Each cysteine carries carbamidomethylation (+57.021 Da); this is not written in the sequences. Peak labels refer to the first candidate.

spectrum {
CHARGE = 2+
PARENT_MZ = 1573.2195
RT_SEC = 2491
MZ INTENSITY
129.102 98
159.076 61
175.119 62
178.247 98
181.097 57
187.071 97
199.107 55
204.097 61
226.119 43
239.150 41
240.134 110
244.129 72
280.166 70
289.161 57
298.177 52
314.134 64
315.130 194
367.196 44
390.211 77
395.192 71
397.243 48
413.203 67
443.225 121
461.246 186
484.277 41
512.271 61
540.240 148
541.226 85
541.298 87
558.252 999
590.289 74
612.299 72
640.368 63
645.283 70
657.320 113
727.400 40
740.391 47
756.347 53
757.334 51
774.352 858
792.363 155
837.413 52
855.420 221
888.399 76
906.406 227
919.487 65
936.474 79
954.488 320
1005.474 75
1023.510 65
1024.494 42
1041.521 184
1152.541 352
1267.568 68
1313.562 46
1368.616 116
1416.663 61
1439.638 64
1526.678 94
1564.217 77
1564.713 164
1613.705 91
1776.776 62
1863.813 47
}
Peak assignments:
m/z 175.119: y1 +R
m/z 289.161: y2 +N
m/z 390.211: y3 +T
m/z 461.246: y4 +A
m/z 590.289: y5 +E
m/z 792.363: y6 +W(ox)
m/z 906.406: y7 +N
m/z 1005.474: y8 +V
m/z 1152.541: y9 +F
m/z 1267.568: y10 +D
m/z 1368.616: y11 +T
m/z 1526.678: y13 +SA
m/z 1613.705: y14 +S
m/z 1776.776: y15 +Y
m/z 1863.813: y16 +S
m/z 187.071: b2 +DA
m/z 315.130: b3 +Q
m/z 443.225: b4 +K
m/z 558.252: b5 +D
m/z 756.347: b7 +PT
m/z 855.420: b8 +V
m/z 954.488: b9 +V
m/z 1041.521: b10 +S
m/z 774.352: y6-H2O
m/z 888.399: y7-H2O
m/z 540.240: b5-H2O
m/z 541.226: b5-NH3
m/z 837.413: b8-H2O
m/z 936.474: b9-H2O
m/z 1023.510: b10-H2O
m/z 1024.494: b10-NH3
m/z 159.076: a2
m/z 1564.217: precursor-H2O 2+
m/z 1564.713: precursor-NH3 2+
m/z 181.097: int PT-H2O
m/z 199.107: int PT
m/z 244.129: int KD
m/z 280.166: int PTV-H2O
m/z 298.177: int PTV
m/z 314.134: int DPT
m/z 397.243: int PTVV
m/z 413.203: int DPTV
m/z 484.277: int PTVVS
Rank 1: DAQKDPTVVSPGSSYSSATDFVNW(ox)EATNR [very likely]
Molecular formula: C134H201N37O51 | Theoretical neutral mass: 3144.4272 Da | Precursor error: -0.9 ppm | Intensity explained: 81% | Bonds covered: 23 of 28 | Observed mass: 3144.424 Da | Order not fixed by the main ion series: D1-A2, P6-T7, P11-S13, S17-A18

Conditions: The biological source of the sample is Prevotella intermedia ATCC 25611 = DSM 20706. The sample: strain: ATCC 25611. Peptides were produced with trypsin as the protease. Data acquired on Orbitrap Fusion Lumos.